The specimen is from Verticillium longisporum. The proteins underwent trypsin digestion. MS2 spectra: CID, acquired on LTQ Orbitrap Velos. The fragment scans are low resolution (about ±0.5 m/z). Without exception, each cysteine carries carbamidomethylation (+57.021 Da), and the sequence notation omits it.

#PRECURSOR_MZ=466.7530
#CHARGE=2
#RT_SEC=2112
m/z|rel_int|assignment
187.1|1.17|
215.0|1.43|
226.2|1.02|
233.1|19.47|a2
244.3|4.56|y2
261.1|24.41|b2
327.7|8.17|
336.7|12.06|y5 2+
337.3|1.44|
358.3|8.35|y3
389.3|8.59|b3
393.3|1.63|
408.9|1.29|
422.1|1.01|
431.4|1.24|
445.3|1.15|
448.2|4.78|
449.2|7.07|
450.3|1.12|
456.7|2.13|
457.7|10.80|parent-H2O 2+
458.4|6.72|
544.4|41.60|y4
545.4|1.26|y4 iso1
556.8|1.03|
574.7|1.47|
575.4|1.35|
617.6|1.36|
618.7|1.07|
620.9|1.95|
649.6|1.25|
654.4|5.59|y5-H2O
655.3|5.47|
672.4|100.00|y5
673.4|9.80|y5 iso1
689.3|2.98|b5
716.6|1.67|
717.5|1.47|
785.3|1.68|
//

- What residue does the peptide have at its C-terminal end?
  Lysine, i.e. K.

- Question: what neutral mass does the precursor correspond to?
  (m/z − 1.00728) × 2 = 931.491 Da.

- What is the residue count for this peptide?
  It has 7 residues.

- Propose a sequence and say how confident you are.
  * FLQWNPK	high, 99%

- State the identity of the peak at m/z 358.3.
  m/z 358.3 is labelled y3, which refers to the last 3 residues (NPK), charge 1+.

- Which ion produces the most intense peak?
  The ion at m/z 672.4 is y5, corresponding to the last 5 residues (QWNPK), charge 1+.

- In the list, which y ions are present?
  y2, y3, y4 and y5.